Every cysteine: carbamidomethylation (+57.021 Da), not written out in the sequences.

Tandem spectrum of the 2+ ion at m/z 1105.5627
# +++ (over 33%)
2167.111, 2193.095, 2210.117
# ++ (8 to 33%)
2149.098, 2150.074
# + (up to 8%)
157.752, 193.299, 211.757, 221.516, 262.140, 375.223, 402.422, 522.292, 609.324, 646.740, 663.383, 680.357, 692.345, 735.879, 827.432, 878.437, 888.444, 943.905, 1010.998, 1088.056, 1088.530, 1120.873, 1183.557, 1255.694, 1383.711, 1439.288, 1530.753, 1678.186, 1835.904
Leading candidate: EREQIK[+43.0058]SLNNQFASFIDK (30%); or [+43.0058]-EREQIKSLNNQFASFIDK (5%); or none of these (65%)
Observed mass: 2209.111 Da
Marked peaks (first sequence): 262.14: y(2), 375.22: y(3), 522.29: y(4), 609.32: y(5), 680.36: y(6), 692.35: b(11) 2+, 827.43: b(6), 1183.56: y(10), 1383.71: b(11), 1530.75: b(12), 1835.90: b(15), 2210.12: precursor

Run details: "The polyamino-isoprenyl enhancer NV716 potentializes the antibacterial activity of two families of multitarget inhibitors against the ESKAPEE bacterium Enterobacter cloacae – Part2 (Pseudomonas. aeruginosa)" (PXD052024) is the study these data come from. Organism of origin: Pseudomonas aeruginosa BWHPSA046. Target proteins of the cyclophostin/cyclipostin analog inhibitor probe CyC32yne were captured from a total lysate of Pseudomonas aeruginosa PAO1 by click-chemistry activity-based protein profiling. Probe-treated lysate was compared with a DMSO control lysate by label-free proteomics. Sample details: strain: PAO1; material: total cell lysate; extract: streptavidin enrichment of desthiobiotin-clicked proteins. Cleavage enzyme: trypsin. MS used: Q Exactive Plus. Charge deconvolution was applied to those fragments whose charge was readable.